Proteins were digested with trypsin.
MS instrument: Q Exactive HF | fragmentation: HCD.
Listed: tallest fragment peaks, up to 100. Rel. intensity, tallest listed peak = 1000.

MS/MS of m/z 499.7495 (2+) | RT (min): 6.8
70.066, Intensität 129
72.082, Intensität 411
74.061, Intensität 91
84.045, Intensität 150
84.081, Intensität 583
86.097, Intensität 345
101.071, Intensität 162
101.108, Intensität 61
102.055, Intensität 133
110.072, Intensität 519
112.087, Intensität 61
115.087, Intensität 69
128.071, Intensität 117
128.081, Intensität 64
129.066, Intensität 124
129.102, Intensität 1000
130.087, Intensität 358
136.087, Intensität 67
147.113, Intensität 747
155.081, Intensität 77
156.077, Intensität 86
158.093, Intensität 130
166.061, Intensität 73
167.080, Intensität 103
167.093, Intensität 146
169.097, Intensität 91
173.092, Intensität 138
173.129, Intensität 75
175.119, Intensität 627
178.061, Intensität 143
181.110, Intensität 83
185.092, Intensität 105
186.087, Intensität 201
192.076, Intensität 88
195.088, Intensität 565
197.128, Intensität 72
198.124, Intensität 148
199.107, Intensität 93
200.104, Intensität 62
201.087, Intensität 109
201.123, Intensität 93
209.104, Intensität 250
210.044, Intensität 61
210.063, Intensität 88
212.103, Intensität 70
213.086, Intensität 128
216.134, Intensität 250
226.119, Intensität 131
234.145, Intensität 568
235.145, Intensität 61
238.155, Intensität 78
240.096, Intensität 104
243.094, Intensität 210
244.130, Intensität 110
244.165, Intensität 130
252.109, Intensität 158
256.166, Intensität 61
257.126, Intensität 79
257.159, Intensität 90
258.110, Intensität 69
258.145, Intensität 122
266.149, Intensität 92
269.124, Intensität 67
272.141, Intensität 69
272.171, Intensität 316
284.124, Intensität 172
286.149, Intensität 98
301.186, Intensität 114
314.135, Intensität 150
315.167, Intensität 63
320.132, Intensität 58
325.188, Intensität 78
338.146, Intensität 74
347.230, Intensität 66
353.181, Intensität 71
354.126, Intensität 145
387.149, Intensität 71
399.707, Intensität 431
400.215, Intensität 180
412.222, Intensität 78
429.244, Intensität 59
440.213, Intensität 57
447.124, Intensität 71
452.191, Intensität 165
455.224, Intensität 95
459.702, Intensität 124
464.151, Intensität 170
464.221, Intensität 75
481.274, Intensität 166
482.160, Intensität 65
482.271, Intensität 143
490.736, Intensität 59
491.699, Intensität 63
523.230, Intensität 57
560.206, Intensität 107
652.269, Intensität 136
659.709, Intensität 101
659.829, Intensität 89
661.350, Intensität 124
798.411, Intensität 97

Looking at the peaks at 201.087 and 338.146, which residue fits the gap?
For a gap of 137.059, the match is histidine (H), with residue mass 137.059.

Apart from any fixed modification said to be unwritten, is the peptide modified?
The answer is no.

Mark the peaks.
{"147.113": "y1 +K", "234.145": "y2 +S", "347.230": "y3 +I", "661.350": "y6 +NAE", "798.411": "y7 +H", "399.707": "y7^2", "201.087": "b2 +AE", "338.146": "b3 +H", "452.191": "b4 +N", "523.230": "b5 +A", "652.269": "b6 +E", "129.102": "y1-H2O", "130.087": "y1-NH3", "216.134": "y2-H2O", "455.224": "y8-H2O^2", "320.132": "b3-H2O", "173.092": "a2", "490.736": "precursor-H2O^2", "84.045": "immonium E-H2O", "84.081": "immonium K-NH3", "86.097": "immonium L/I", "101.108": "immonium K", "102.055": "immonium E", "110.072": "immonium H"}

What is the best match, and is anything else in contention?
AEHNAEISK
How sure: very high

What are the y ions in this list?
y1, y2, y3, y6 and y7.